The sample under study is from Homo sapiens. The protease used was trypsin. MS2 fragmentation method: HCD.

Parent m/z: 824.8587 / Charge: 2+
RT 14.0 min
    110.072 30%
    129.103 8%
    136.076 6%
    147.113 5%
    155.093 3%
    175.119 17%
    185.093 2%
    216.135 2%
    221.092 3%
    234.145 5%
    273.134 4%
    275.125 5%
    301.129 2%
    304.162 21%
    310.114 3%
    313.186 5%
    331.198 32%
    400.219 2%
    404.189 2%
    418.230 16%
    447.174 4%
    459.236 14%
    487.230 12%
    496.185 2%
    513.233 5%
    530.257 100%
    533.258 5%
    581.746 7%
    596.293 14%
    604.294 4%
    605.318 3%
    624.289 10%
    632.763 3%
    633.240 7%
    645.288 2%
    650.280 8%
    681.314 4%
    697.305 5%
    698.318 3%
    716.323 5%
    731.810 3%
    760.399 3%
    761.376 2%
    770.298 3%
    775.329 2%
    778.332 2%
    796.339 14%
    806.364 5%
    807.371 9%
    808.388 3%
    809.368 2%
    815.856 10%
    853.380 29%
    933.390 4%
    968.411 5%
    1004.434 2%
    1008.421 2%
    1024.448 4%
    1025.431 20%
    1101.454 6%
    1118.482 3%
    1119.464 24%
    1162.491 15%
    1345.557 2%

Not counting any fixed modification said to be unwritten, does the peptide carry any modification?
Yes. Present: deamidation on N7.

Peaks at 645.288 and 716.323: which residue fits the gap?
The interval measures 71.035 and matches alanine (A), residue mass 71.037.

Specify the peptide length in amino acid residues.
14 residues.

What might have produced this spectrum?
VSYHHGN[Deamidated]HADPEER, probability 0.99

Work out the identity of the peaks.
imm. H = 110.072 | imm. Y = 136.076 | y1 = 175.119 | int YH-28 = 273.134 | int HH = 275.125 | int YH = 301.129 | y2 = 304.162 | int HGN[Deamidated] = 310.114 | int HHGN[Deamidated] = 447.174 | a4 = 459.236 | b4 = 487.230 | y4-17 = 513.233 | y4 = 530.257 | y10(2+) = 581.746 | a5 = 596.293 | b5 = 624.289 | y5 = 645.288 | y11(2+) = 650.280 | b6 = 681.314 | y6-18 = 698.318 | y6 = 716.323 | y12(2+) = 731.810 | y13(2+) = 775.329 | b7-18 = 778.332 | b7 = 796.339 | parent-18(2+) = 815.856 | y7 = 853.380 | b8 = 933.390 | y8 = 968.411 | b9 = 1004.434 | y9 = 1025.431 | b10-18 = 1101.454 | b10 = 1119.464 | y10 = 1162.491 | b12 = 1345.557

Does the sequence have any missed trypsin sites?
None.